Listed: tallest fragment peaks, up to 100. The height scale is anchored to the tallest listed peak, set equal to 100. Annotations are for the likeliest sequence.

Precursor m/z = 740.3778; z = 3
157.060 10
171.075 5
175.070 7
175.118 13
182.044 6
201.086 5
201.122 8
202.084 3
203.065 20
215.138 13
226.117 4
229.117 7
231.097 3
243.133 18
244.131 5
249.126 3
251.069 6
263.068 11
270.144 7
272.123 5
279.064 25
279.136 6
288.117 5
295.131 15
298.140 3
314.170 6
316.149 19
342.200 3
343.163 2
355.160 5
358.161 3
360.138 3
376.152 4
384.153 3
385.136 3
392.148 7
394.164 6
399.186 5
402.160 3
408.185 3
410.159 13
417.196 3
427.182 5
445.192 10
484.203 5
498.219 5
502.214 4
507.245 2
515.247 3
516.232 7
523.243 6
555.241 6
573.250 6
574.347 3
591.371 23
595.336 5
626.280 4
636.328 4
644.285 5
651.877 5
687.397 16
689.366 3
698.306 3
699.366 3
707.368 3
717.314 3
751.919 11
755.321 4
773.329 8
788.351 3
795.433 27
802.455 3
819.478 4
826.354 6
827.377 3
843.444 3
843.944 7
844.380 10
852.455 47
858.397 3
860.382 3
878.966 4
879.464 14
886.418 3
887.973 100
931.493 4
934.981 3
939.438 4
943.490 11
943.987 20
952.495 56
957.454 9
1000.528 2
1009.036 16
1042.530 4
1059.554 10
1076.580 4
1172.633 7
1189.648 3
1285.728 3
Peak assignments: 175.118: y1, 591.371: y4, 819.478: y6, 1076.580: y8, 595.336: y9 2+, 651.877: y10 2+, 687.397: y11 2+, 751.919: y12 2+, 795.433: y13 2+, 852.455: y14 2+, 887.973: y15 2+, 952.495: y16 2+, 1009.036: y17 2+, 203.065: b2, 316.149: b3, 445.192: b4, 516.232: b5, 574.347: y4-NH3, 689.366: y5-NH3, 802.455: y6-NH3, 931.493: y7-NH3, 1059.554: y8-NH3, 1172.633: y9-NH3, 1285.728: y10-NH3, 843.444: y14-H2O 2+, 843.944: y14-NH3 2+, 878.966: y15-H2O 2+, 879.464: y15-NH3 2+, 943.490: y16-H2O 2+, 943.987: y16-NH3 2+, 1000.528: y17-NH3 2+, 298.140: b3-H2O, 427.182: b4-H2O, 498.219: b5-H2O, 175.070: a2, 417.196: a4, 201.086: internal EA, 201.122: internal DL-CO, 202.084: internal NS, 215.138: internal LE-CO, 229.117: internal DL, 243.133: internal LE, 288.117: internal SEA, 314.170: internal LEA, 358.161: internal DLE, 402.160: internal EANS
First choice: SDLEANSEALIQEIDFLRR
Estimated confidence: secure
Calculated mass: 2218.1230 Da | Bonds covered: 13 of 18 | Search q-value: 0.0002 | Order not fixed by the main ion series: S1-D2, Q12-E13, I14-D15, F16-R18

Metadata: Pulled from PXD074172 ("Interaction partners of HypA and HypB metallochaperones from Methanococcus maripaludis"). Sampled organism(s): Methanococcus maripaludis. Sample conditions: material: Strep-Tactin affinity-purified protein complexes. Enzyme used for proteolysis: trypsin. Which instrument? Orbitrap Fusion Lumos.